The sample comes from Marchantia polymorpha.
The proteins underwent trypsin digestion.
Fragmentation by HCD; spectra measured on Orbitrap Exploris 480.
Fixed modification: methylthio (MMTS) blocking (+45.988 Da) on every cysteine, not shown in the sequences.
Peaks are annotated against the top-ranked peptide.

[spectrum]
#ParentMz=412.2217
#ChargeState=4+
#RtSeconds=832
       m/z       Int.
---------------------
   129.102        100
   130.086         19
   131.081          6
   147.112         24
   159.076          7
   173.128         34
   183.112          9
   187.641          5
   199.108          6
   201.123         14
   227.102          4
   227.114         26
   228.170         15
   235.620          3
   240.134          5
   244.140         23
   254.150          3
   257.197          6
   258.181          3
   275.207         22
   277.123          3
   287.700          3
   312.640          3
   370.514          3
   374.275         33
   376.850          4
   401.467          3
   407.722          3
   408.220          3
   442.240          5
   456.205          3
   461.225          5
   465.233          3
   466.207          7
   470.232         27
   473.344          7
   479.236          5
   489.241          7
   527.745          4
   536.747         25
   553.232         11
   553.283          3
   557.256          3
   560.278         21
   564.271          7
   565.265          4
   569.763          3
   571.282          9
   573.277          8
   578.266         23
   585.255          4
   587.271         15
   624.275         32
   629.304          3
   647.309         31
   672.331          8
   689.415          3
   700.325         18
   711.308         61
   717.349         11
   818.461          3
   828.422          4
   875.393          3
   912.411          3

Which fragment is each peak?
147.112: y1 +K, 275.207: y2 +K, 374.275: y3 +V, 187.641: y3++, 473.344: y4 +V, 287.700: y5++ +T, 689.415: y6 +D, 818.461: y7 +E, 244.140: b2 +SR, 470.232: b4 +PE, 235.620: b4++, 571.282: b5 +T, 700.325: b6 +E, 828.422: b7 +K, 479.236: b8++ +E, 536.747: b9++ +D, 587.271: b10++ +T, 129.102: y1-H2O, 130.086: y1-NH3, 257.197: y2-H2O, 258.181: y2-NH3, 227.114: b2-NH3, 527.745: b9-H2O++, 578.266: b10-H2O++, 442.240: a4, 672.331: a6, 407.722: precursor-H2O++++

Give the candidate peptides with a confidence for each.
1. SRPETEKEDTVVKK: 0.99